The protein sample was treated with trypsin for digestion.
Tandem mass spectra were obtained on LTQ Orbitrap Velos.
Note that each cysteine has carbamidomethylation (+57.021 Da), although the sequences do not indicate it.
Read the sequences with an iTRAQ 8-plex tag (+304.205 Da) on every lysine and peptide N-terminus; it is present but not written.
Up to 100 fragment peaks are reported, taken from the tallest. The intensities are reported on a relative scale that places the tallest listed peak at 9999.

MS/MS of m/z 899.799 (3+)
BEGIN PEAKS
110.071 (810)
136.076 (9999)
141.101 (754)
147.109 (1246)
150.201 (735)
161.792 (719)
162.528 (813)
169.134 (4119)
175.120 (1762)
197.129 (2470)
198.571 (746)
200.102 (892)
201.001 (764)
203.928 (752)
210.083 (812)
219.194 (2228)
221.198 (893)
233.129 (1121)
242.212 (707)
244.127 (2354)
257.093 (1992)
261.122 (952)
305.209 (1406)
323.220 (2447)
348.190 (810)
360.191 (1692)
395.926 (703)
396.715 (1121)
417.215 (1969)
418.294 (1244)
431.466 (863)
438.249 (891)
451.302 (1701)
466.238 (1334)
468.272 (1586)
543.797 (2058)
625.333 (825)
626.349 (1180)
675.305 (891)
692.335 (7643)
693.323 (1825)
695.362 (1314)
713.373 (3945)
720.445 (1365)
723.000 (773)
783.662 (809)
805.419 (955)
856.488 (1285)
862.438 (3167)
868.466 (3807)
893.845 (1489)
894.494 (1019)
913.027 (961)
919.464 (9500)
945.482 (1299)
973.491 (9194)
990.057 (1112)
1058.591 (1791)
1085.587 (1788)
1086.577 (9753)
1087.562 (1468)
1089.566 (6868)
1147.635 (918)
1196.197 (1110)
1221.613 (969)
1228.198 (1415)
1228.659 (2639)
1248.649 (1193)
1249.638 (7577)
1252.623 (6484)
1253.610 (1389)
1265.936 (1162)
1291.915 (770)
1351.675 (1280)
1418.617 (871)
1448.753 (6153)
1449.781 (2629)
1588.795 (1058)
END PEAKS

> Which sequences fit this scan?
YGTSPYIYPVYGLGGLPEGFSR
Posterior probability: 99%

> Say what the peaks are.
- 136.08: imm(Y)
- 169.13: int. PV-CO
- 175.12: y1
- 197.13: int. PV
- 233.13: int. PY-CO
- 261.12: int. PY
- 360.19: int. YPV
- 417.22: int. PVYG
- 466.24: y4
- 468.27: b1
- 626.35: b3
- 675.31: y6-NH3
- 692.34: y6
- 695.36: b4-H2O
- 713.37: b4
- 805.42: y7
- 862.44: y8
- 919.46: y9
- 973.49: b6
- 1086.58: b7
- 1089.57: y11
- 1249.64: b8
- 1252.62: y12
- 1351.68: y13
- 1448.75: y14

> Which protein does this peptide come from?
Rab GDP dissociation inhibitor (PTTT1_LOCUS21044, A0A8J9S678), residues 221 to 242.

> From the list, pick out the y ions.
y1, y4, y6, y7, y8, y9, y11, y12, y13 and y14.

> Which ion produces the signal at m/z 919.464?
Assignment for m/z 919.464: y9, i.e. the last 9 residues (GGLPEGFSR), charge 1+.